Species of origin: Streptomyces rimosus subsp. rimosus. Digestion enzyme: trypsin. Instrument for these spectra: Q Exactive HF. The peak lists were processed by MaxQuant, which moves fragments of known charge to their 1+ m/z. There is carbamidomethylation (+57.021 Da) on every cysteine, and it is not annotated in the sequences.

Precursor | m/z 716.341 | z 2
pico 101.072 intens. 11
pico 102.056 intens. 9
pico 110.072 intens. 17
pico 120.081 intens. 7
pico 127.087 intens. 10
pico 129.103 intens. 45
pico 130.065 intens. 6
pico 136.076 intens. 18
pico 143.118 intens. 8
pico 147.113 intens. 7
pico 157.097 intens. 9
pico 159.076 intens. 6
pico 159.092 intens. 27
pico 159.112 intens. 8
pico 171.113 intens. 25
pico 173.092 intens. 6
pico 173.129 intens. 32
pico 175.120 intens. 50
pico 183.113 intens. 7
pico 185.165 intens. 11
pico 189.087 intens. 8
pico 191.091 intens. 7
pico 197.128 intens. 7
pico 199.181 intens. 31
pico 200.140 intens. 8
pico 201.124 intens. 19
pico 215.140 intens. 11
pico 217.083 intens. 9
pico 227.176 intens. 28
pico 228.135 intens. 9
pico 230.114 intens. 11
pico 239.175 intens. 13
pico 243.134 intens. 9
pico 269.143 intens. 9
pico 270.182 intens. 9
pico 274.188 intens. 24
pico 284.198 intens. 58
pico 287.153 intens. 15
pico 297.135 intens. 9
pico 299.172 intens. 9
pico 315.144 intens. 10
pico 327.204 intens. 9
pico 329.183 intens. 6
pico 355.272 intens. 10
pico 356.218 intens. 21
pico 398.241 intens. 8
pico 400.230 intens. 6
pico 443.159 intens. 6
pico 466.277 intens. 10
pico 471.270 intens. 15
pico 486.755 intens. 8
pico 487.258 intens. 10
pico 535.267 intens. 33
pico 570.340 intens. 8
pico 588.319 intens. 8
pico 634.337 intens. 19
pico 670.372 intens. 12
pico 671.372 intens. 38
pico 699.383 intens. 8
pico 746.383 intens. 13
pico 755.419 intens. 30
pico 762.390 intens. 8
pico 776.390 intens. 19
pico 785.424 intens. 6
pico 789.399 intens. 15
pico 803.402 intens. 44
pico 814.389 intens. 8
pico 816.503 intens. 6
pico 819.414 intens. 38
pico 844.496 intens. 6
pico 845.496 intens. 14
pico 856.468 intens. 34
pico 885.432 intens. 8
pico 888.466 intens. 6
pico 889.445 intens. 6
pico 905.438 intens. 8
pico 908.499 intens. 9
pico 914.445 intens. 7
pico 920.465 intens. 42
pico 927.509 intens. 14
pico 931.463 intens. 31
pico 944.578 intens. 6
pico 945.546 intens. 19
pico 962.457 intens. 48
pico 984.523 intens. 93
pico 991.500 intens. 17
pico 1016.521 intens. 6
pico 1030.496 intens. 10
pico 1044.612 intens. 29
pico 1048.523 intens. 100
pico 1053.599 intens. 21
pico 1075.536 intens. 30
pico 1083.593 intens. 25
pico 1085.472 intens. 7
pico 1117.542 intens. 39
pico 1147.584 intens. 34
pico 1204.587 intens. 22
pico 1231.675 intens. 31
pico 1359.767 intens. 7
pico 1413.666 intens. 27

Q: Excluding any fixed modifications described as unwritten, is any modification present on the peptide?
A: No, none.

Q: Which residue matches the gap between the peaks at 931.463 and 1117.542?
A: The spacing of 186.079 matches tryptophan (W), whose residue mass is 186.079.

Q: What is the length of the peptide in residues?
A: It contains 13 residues.

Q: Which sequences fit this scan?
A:
#1 QWWQGSATSGPAR (very high, 99%)

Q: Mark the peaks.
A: {"101.072": "a1+", "159.092": "immonium W", "175.120": "y1+", "287.153": "a2+", "297.135": "b2-H2O+", "315.144": "b2+", "400.230": "y4+", "487.258": "y5+", "588.319": "y6+", "746.383": "y8+", "803.402": "y9+", "914.445": "y10-NH3+", "931.463": "y10+", "1117.542": "y11+"}

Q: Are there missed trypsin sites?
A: Count: 0.

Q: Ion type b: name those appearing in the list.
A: b2.

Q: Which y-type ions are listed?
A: y1, y4, y5, y6, y8, y9, y10 and y11.